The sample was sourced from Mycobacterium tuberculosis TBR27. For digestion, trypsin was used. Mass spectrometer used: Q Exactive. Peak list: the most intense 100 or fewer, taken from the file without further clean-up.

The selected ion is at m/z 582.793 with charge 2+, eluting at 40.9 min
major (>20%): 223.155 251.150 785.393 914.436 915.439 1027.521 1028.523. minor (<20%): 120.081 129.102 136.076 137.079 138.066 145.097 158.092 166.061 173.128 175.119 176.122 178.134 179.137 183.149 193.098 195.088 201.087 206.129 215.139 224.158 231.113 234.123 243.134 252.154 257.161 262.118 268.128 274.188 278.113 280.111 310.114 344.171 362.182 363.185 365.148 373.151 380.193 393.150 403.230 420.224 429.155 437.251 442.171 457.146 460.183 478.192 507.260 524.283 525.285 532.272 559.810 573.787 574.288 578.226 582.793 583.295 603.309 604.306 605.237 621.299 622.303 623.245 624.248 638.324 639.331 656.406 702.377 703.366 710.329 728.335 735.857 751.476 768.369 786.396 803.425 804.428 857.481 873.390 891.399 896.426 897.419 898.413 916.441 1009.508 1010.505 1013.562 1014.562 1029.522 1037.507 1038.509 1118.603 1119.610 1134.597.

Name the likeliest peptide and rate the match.
- HIEFNSYVR, 99%

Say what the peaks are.
F immonium 120.081, Y immonium 136.076, Y immonium isotope 137.079, y1-NH3 158.092, y1 175.119, y1 isotope 176.122, int IE-CO 215.139, a2 223.155, a2 isotope 224.158, int FN-CO 234.123, int IE 243.134, b2 251.150, b2 isotope 252.154, y2-NH3 257.161, int FN 262.118, y2 274.188, b3-H2O 362.182, b3-H2O isotope 363.185, int NSY 365.148, b3 380.193, y3-NH3 420.224, y3 437.251, int EFNS 478.192, y4-NH3 507.260, y4 524.283, y4 isotope 525.285, precursor-H2O++ 573.787, precursor-H2O++ isotope 574.288, precursor++ 582.793, precursor++ isotope 583.295, y5-NH3 621.299, y5-NH3 isotope 622.303, y5 638.324, y5 isotope 639.331, b6-H2O 710.329, b6 728.335, y6-NH3 768.369, y6 785.393, y6 isotope 786.396, b7-H2O 873.390, b7 891.399, y7-H2O 896.426, y7-H2O isotope 897.419, y7-H2O 2nd isotope 898.413, y7 914.436, y7 isotope 915.439, y7 2nd isotope 916.441, y8-H2O 1009.508, y8-H2O isotope 1010.505, y8 1027.521, y8 isotope 1028.523, y8 2nd isotope 1029.522
Probably co-isolated: GGYM[Oxidation]DGHPLTVAEVER [z=3] - b3 278.113, y3 403.230, y4 532.272, y5 603.309, y6 702.377, y7 803.425, y9 1013.562